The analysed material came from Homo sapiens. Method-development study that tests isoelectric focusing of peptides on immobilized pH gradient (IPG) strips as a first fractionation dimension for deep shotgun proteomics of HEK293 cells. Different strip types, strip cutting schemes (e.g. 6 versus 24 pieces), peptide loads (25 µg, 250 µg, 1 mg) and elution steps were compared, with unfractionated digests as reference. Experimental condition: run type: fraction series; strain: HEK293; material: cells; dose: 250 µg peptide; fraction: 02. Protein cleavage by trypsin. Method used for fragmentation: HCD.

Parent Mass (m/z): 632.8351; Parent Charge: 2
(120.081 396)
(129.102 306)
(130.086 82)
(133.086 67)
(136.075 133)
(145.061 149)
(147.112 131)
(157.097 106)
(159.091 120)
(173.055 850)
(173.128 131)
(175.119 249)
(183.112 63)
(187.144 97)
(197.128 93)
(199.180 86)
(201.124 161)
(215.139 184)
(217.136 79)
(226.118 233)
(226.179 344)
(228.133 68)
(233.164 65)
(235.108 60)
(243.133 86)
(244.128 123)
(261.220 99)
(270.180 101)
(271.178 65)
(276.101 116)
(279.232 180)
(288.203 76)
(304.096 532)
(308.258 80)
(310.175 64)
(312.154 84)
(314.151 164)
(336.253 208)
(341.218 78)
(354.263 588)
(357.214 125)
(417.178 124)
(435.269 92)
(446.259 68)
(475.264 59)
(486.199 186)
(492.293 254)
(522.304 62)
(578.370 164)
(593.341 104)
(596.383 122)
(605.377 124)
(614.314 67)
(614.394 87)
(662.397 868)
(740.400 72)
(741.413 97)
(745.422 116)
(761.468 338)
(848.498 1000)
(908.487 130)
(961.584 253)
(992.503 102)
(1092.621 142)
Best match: [+43.0058]-EMLSVGLGFLR
Chance of being right: 0.99
Alternatives: nothing close
Monoisotopic mass: 1263.6645 Da | Mass error: -7.0 ppm | Intensity explained: 63% | Cleavages seen: 10 of 10 | Protein: Protein LYRIC (MTDH, Q86UE4) | Protein's organism: Homo sapiens | Measured neutral mass: 1263.656 Da
Fragment ions: y1 +R 175.119, y2 +L 288.203, y3 +F 435.269, y4 +G 492.293, y5 +L 605.377, y6 +G 662.397, y7 +V 761.468, y8 +S 848.498, y9 +L 961.584, y10 +M 1092.621, b1 +[+43.0058]-E 173.055, b2 +M 304.096, b3 +L 417.178, y2-NH3 271.178, y4-NH3 475.264, b4-H2O 486.199, a1 145.061, a2 276.101, int VG-CO 129.102, int VG 157.097, int LS-CO 173.128, int LS-H2O 183.112, int LS 201.124, int SVG-H2O 226.118, int GLG 228.133, int SVG 244.128, int VGL 270.180, int LSVG 357.214, imm F 120.081